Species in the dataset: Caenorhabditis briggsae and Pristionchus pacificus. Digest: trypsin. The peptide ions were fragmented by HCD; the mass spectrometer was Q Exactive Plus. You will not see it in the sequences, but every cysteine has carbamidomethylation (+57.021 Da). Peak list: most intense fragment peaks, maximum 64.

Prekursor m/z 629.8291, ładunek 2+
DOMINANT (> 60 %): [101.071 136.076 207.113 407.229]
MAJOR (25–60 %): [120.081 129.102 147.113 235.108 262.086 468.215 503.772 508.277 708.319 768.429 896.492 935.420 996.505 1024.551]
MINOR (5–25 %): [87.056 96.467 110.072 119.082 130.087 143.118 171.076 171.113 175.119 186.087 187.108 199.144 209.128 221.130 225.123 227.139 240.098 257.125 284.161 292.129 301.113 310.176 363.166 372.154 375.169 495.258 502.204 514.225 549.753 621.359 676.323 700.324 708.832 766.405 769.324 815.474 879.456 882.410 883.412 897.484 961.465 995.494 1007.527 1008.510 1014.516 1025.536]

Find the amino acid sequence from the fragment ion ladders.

For the precursor at m/z 629.8291 in charge state 2+, the neutral mass is 1257.644 Da.

y ladder from the C-terminus, baseline water + proton = 19.018:
y1 147.113: +128.095 = K
y2 310.176: +163.063 = Y
y3 407.229: +97.053 = P
y4 508.277: +101.048 = T
y5 621.359: +113.082 = L/I
y6 768.429: +147.070 = F
y7 896.492: +128.063 = Q
y8 1024.551: +128.059 = Q
Final y -> MH+: 234.10 = a gap that fits A + Y, or F + S, or H + P (order open)

Starting from a proton (1.007), the b series reads from the N-terminus:
b2 235.108: +234.101 = a gap that fits A + Y, or F + S, or H + P (order open)
b3 363.166: +128.058 = Q

The steps fix [234.101]QQFLTPYK, where a mass stands for residues that they leave open. L stands for leucine or isoleucine, which have the same mass.

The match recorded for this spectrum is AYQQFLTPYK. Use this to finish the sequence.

- AY: calculated 234.100, observed 234.101
Whole peptide: calculated 1257.639 Da, measured 1257.644.

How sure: 99%
Fragment matches: 147.113 (y1 +K) | 310.176 (y2 +Y) | 407.229 (y3 +P) | 508.277 (y4 +T) | 621.359 (y5 +L) | 768.429 (y6 +F) | 896.492 (y7 +Q) | 1024.551 (y8 +Q) | 235.108 (b2 +AY) | 363.166 (b3 +Q) | 129.102 (y1-18) | 130.087 (y1-17) | 879.456 (y7-17) | 1007.527 (y8-17) | 503.772 (y8-18^2) | 207.113 (a2) | 257.125 (int QQ) | 292.129 (int YQ) | 101.071 (Q immonium) | 120.081 (F immonium) | 136.076 (Y immonium)